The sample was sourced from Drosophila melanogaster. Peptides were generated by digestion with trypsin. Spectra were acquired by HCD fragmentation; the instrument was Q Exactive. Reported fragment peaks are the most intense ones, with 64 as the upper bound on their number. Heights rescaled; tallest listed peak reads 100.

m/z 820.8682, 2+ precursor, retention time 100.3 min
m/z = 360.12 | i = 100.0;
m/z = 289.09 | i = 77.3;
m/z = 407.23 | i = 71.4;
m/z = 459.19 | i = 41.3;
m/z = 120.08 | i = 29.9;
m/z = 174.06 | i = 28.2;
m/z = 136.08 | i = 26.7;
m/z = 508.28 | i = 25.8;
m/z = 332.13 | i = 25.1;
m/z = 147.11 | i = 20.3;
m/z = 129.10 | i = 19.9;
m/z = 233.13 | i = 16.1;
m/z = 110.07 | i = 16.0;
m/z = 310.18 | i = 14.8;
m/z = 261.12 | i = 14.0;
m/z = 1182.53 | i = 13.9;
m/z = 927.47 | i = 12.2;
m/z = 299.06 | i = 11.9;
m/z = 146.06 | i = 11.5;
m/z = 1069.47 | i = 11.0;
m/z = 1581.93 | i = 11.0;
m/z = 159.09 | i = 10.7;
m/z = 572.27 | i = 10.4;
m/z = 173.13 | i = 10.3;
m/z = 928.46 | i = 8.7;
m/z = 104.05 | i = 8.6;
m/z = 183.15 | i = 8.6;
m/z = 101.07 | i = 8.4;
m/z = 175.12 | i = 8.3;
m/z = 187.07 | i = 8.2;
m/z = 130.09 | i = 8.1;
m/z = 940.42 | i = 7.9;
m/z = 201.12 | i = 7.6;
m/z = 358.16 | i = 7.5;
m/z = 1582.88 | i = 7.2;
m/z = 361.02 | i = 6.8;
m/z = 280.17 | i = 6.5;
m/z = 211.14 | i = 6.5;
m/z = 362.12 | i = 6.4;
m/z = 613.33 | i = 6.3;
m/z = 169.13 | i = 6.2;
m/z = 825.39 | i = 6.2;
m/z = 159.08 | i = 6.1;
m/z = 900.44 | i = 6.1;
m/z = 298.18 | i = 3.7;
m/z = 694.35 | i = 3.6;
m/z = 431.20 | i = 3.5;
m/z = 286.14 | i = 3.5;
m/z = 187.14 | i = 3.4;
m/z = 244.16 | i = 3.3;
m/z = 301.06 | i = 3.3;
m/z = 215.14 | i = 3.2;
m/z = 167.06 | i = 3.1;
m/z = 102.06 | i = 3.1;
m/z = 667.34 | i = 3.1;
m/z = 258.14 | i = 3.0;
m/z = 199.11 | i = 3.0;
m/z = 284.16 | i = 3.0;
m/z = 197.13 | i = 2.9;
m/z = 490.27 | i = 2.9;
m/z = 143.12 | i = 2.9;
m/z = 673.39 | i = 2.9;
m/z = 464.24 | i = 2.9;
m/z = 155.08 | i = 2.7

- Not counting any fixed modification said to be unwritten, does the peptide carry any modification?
  Yes, it bears acetylation on the N-terminus.

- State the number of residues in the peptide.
  It has 13 residues.

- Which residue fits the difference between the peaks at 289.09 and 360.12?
  That is a gap of 71.03, so it matches alanine (A) (residue mass 71.04).

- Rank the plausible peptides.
  #1 [+42.0106]-MDAVIEDMWTPYK (almost certain)

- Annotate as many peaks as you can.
  102.06 → immonium E
104.05 → immonium M
129.10 → y1-H2O
130.09 → y1-NH3
136.08 → immonium Y
146.06 → a1
147.11 → y1
159.08 → internal DA-CO
159.09 → immonium W
174.06 → b1
187.07 → internal DA
199.11 → internal TP
233.13 → internal PY-CO
261.12 → internal PY
286.14 → internal DAV
289.09 → b2
310.18 → y2
332.13 → a3
358.16 → internal IED
360.12 → b3
407.23 → y3
431.20 → a4
459.19 → b4
490.27 → y4-H2O
508.28 → y4
572.27 → b5
694.35 → y5
825.39 → y6
940.42 → y7
1069.47 → y8

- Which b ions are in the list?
  b1, b2, b3, b4 and b5.